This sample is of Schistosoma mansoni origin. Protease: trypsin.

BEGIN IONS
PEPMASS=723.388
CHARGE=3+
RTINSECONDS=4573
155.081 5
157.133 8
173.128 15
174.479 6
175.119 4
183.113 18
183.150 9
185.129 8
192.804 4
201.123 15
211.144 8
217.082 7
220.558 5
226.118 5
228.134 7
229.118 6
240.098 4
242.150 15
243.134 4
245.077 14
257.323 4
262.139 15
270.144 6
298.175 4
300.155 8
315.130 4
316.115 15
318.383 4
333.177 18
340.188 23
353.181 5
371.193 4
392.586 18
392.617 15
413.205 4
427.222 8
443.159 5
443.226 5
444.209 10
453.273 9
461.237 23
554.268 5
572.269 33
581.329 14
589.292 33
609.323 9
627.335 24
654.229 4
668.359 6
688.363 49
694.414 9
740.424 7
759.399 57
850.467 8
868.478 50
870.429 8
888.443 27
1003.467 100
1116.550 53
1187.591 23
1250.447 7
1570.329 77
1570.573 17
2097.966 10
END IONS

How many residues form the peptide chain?
Length: 20 residues.

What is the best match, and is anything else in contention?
{"VTSPIELQIAIDEAVQQADK": "99%"}

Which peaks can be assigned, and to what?
1003.467: y9+; 759.399: y7+; 1116.550: y10+; 868.478: b8+; 688.363: y6+; 589.292: y5+; 572.269: y5-NH3+; 888.443: y8+; 627.335: b6+; 1187.591: y11+; 340.188: int(PIE); 461.237: y4+; 183.113: b2-H2O+; 333.177: y3+; 242.150: int(LQ); 262.139: y2+; 316.115: int(DEA); 201.123: b2+; 173.128: a2+; 245.077: int(DE); 581.329: int(PIELQ); 444.209: y4-NH3+; 453.273: int(PIEL); 183.150: int(PI-CO); 694.414: int(PIELQI); 609.323: b6-H2O+; 185.129: int(IA); 850.467: b8-H2O+; 157.133: int(IA-CO); 870.429: y8-H2O+; 427.222: int(SPIE); 211.144: int(PI); 300.155: int(AID); 217.082: int(DE-CO); 740.424: b7+; 228.134: int(VQ); 229.118: int(ID); 270.144: b3-H2O+; 443.226: y4-H2O+; 353.181: int(ELQ-H2O); 243.134: int(IE); 298.175: int(SPI); 315.130: int(QAD); 371.193: int(ELQ)

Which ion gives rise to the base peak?
m/z 1003.467 is assigned as y9+, that is, the last 9 residues (DEAVQQADK), charge 1+.

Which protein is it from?
Phosphoacetylglucosamine mutase (A0A3Q0KQQ5), residues 508 to 527; number of other genes with the same peptide: 1.

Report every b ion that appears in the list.
b2, b6, b7 and b8.